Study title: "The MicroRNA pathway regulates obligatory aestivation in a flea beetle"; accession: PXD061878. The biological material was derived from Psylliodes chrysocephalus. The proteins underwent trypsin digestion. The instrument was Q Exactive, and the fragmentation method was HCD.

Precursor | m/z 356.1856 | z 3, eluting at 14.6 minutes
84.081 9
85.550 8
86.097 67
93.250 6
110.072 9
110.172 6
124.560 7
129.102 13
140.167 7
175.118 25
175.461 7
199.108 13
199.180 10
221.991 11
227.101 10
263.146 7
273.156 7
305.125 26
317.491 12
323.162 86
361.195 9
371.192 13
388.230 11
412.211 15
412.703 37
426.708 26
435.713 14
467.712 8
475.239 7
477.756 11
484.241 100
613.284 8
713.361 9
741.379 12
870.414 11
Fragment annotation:
175.118	y1
361.195	y2
613.284	y4
741.379	y5
371.192	y5 2+
870.414	y6
435.713	y6 2+
484.241	y7 2+
323.162	y7 3+
426.708	y6-H2O 2+
475.239	y7-H2O 2+
84.081	imm(K-NH3)
110.072	imm(H)
Best hit: VPEKDHWR
Certainty: 0.99
Mods: none
Molecular formula: C48H71N15O13
Matched intensity: 52%
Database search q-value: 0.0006
Protein: Succinate dehydrogenase [ubiquinone] flavoprotein subunit, mitochondrial (PSYICH_LOCUS6849, A0A9P0CTY8)
Species: Psylliodes chrysocephalus
Order not fixed by the main ion series: D5-H6